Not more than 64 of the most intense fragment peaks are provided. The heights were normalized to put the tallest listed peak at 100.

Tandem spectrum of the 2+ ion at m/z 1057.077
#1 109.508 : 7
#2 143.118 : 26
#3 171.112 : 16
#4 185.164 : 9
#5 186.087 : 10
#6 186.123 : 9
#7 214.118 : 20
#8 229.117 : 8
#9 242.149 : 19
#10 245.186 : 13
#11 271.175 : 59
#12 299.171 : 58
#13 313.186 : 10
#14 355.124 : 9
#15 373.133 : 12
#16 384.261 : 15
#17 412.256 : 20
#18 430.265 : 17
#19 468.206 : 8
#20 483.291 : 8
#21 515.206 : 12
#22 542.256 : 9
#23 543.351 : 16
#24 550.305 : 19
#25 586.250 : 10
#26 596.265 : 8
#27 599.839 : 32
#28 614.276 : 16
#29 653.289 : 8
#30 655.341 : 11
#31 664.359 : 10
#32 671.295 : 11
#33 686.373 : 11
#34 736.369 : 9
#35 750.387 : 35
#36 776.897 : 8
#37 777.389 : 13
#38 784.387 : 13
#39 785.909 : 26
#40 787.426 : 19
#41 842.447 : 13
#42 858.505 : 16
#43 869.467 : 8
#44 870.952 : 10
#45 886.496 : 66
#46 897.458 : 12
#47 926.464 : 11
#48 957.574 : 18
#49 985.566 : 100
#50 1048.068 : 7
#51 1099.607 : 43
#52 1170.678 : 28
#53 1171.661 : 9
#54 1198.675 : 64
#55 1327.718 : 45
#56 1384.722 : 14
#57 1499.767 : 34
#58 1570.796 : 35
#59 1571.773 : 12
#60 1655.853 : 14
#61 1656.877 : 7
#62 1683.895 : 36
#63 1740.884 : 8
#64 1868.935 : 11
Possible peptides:
1. IVDRTTTVVNVEGDALGAGIL (0.99)
Formula: C91H157N25O32
Monoisotopic mass: 2112.1426 Da
Share of listed intensity explained: 80%
Cleavages seen: 13 of 20
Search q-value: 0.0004
Protein match: Neutral amino acid transporter A (SLC1A4, P43007)
Organism: Homo sapiens
Measured neutral mass: 2112.139 Da
Matched peaks: 985.566: b9; 886.496: b8; 1198.675: b11; 299.171: int LGAG; 1327.718: b12; 1099.607: b10; 1683.895: b16; 1570.796: b15; 750.387: b14²⁺; 1499.767: b14; 599.839: b11²⁺; 1170.678: a11; 143.118: int LG-CO; 785.909: b15²⁺; 412.256: int VVNV; 214.118: int VN; 550.305: b10²⁺; 787.426: b7; 242.149: int ALG; 957.574: a9; 430.265: y5; 171.112: int LG; 543.351: y6; 858.505: a8; 1384.722: b13; 245.186: y2; 842.447: b16²⁺; 777.389: b15-NH3²⁺; 373.133: int EGDA; 897.458: y10-H2O; 926.464: b19-NH3²⁺; 686.373: b6; 1868.935: b19; 313.186: int VVN; 664.359: b12²⁺; 186.087: int GAG; 870.952: b17²⁺; 185.164: a2; 186.123: int VN-CO; 1740.884: b17; 869.467: b8-NH3; 229.117: int VE; 776.897: b15-H2O²⁺; 1048.068: p-H2O²⁺

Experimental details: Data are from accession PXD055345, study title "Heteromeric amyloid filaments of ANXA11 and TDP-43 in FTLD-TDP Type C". The origin of the sample is Homo sapiens. Sample details: material: prefrontal cortex, sarkosyl-insoluble filament extract; clinical group: FTLD-TDP type C; extract: sarkosyl-insoluble, chymotrypsin digest; fraction: 5. Peptides were produced with chymotrypsin as the protease. Acquisition: HCD on Q Exactive Plus.